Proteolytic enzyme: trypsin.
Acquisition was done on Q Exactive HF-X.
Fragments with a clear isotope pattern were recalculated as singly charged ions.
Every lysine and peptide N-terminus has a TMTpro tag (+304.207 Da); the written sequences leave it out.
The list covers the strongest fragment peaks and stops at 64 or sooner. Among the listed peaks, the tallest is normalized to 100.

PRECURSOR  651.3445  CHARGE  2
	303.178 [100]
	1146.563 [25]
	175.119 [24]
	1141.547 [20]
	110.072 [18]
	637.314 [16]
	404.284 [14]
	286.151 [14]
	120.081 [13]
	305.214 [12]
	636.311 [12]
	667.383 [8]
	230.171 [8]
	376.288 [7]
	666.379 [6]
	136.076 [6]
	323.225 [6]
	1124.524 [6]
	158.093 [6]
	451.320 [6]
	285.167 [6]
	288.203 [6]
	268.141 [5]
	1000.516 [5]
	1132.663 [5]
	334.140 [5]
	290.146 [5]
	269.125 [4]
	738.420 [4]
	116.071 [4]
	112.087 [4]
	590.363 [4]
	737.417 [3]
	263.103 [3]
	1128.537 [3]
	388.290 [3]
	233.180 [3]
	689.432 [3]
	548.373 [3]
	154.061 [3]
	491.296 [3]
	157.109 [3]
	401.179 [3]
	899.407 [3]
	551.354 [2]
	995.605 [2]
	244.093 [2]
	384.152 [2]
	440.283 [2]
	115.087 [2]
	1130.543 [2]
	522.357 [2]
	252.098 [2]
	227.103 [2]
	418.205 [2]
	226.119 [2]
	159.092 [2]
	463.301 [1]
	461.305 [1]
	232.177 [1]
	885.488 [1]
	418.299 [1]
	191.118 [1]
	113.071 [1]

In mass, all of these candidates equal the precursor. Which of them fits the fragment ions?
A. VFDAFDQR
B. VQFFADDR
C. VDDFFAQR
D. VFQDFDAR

VFDAFDQR, option A.

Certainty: 99%
Labelled peaks: 175.119 (y1 +R), 303.178 (y2 +Q), 418.205 (y3 +D), 636.311 (y5 +AF), 404.284 (b1 +V), 551.354 (b2 +F), 666.379 (b3 +D), 737.417 (b4 +A), 157.109 (y1-H2O), 158.093 (y1-NH3), 285.167 (y2-H2O), 286.151 (y2-NH3), 401.179 (y3-NH3), 376.288 (a1), 244.093 (int. DQ), 263.103 (int. FD), 334.140 (int. FDA), 112.087 (immonium R-NH3), 120.081 (immonium F), 305.214 (whole tag)